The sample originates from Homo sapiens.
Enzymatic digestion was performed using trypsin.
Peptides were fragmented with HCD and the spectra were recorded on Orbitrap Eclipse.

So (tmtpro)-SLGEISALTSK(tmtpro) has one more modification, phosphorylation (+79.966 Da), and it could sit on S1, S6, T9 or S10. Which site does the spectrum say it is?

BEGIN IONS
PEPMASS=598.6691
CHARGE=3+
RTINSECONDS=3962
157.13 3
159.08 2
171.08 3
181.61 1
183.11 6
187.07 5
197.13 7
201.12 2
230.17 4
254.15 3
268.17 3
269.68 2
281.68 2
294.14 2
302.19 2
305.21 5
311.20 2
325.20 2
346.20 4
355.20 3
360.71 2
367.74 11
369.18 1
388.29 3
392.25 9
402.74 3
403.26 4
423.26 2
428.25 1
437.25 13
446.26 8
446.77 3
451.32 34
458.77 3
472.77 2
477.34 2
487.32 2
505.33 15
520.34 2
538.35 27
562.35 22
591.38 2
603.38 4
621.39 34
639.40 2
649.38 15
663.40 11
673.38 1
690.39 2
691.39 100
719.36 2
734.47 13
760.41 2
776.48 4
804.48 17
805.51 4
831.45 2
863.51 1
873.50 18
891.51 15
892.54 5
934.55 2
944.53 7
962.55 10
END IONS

For y2 2+ at 269.68 and y2 at 538.35, T9 gives a match and placement on S10 gives none. The fragment evidence, y3 at 719.36, b6 at 891.51 and b7 at 962.55, agrees with T9 but not with S6. b3 at 562.35, b4 at 691.39 and b5 at 804.48 will fit T9 but will not fit S1. Modified at T9: (tmtpro)-SLGEISALT(ph)SK(tmtpro).

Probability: 98%
Fragment annotation:
  451.32 y1
  538.35 y2
  269.68 y2 2+
  719.36 y3
  392.25 b1
  505.33 b2
  562.35 b3
  691.39 b4
  804.48 b5
  891.51 b6
  962.55 b7
  520.34 y2-H2O
  621.39 y3-H3PO4
  311.20 y3-H3PO4 2+
  734.47 y4-H3PO4
  367.74 y4-H3PO4 2+
  805.51 y5-H3PO4
  403.26 y5-H3PO4 2+
  892.54 y6-H3PO4
  446.77 y6-H3PO4 2+
  487.32 b2-H2O
  673.38 b4-H2O
  873.50 b6-H2O
  944.53 b7-H2O
  477.34 a2
  663.40 a4
  776.48 a5
  863.51 a6
  934.55 a7
  159.08 internal-SA
  183.11 internal-IS-H2O
  187.07 internal-GE
  201.12 internal-IS
  305.21 tag ion